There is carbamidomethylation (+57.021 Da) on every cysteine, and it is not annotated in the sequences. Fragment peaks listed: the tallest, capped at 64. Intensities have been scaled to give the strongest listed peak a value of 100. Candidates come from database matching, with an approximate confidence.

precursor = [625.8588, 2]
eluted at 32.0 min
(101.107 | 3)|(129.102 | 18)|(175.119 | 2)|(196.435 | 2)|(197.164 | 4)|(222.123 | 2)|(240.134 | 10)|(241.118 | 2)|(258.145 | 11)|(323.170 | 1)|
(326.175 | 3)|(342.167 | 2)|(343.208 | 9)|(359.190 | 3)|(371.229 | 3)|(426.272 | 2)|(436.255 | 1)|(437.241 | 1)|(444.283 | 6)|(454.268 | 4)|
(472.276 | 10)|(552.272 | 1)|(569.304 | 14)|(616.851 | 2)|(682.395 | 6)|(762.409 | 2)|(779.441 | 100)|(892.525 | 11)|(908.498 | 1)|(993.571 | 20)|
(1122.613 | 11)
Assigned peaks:
- 175.119: y1 +R
- 343.208: y3 +PA
- 569.304: y5 +PE
- 779.441: y7 +PL
- 892.525: y8 +L
- 993.571: y9 +T
- 1122.613: y10 +E
- 258.145: b2 +KE
- 359.190: b3 +T
- 472.276: b4 +L
- 552.272: y5-NH3
- 762.409: y7-NH3
- 240.134: b2-H2O
- 241.118: b2-NH3
- 342.167: b3-NH3
- 454.268: b4-H2O
- 101.107: a1
- 444.283: a4
- 616.851: precursor-H2O++
- 437.241: internal PLPE
Interpretation: KETLPLPEPAR (99%)
Mods: none | Monoisotopic mass: 1249.7030 Da | Mass error: +0.0 ppm | Share of listed intensity explained: 84% | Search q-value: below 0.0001 | Organism: Sordaria macrospora | Precursor neutral mass: 1249.703 Da

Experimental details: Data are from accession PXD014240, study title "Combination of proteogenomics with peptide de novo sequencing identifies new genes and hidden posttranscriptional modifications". The sample was obtained from Sordaria macrospora. Conditions of this sample: strain: R19027 (wild type); genotype: wild type; genome: PRJNA391581; material: mycelium; time: 7 days; medium: BMM liquid medium; method: trypsin digestion, pH 8. The protease used was trypsin.